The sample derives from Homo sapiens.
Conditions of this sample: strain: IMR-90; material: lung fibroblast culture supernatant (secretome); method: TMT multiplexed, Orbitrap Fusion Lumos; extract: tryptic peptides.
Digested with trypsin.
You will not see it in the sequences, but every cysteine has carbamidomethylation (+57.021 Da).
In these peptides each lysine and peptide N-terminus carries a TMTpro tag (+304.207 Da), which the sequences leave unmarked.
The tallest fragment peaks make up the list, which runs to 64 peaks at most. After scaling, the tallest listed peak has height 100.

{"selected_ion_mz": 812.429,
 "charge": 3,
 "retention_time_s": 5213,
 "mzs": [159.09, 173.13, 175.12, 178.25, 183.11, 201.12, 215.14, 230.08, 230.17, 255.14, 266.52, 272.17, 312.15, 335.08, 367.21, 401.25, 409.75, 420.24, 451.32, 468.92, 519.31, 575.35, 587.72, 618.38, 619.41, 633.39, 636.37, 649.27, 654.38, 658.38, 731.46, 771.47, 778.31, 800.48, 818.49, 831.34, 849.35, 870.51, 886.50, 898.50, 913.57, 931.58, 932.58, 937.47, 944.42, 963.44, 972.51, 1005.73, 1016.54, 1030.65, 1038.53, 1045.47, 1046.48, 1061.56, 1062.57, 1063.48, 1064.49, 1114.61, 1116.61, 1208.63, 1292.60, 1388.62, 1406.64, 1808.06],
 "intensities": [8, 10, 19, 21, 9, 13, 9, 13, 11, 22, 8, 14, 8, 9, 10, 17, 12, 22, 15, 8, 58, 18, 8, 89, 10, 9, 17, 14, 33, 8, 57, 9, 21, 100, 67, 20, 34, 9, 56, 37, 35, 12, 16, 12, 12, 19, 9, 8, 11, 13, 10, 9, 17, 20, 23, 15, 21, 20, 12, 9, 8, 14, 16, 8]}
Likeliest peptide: no reliable match